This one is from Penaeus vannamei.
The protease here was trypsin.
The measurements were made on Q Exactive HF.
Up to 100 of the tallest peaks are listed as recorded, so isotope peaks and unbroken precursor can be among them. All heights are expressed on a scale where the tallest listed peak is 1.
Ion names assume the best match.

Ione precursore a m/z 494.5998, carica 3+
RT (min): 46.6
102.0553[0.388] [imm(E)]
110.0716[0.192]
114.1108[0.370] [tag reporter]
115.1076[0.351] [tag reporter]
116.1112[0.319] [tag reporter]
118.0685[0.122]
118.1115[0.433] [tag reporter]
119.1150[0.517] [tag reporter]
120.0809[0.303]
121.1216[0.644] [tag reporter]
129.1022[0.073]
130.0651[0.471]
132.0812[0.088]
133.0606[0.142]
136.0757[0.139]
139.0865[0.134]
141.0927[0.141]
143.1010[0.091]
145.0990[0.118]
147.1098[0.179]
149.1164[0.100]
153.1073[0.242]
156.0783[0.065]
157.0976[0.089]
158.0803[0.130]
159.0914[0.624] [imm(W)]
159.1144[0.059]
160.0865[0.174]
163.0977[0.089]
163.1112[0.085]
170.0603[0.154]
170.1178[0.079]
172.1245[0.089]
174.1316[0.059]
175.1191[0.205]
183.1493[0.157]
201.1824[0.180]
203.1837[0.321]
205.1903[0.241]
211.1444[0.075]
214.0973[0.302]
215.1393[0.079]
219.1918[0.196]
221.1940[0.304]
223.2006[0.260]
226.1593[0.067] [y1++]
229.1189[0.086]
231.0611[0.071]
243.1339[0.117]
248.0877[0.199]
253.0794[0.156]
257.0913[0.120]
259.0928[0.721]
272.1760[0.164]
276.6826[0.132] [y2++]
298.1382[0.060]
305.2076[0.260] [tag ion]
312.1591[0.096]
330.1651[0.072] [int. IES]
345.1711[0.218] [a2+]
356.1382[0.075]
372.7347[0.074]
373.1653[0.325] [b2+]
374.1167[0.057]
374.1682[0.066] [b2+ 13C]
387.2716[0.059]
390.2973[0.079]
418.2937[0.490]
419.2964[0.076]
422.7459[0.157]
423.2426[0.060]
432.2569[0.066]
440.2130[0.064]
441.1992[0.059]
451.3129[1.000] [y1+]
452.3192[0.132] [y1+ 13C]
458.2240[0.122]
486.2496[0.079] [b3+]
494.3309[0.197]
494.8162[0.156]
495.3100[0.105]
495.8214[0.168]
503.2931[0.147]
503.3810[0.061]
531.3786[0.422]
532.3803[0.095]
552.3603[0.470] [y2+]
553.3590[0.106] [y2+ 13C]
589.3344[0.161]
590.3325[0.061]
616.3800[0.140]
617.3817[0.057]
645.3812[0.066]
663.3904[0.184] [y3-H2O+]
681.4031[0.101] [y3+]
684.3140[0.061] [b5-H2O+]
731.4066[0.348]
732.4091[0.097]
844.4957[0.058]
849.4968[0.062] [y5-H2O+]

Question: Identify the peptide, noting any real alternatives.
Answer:
- WWIESVETK(itraq8) (good)

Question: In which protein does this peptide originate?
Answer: Peptidase M60 domain-containing protein (C7M84_015210, A0A423SR80), residues 138 to 146 (shared; other genes: 1).

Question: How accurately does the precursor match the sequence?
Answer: The m/z should be 494.6029 in theory, so the error is -6.3 ppm.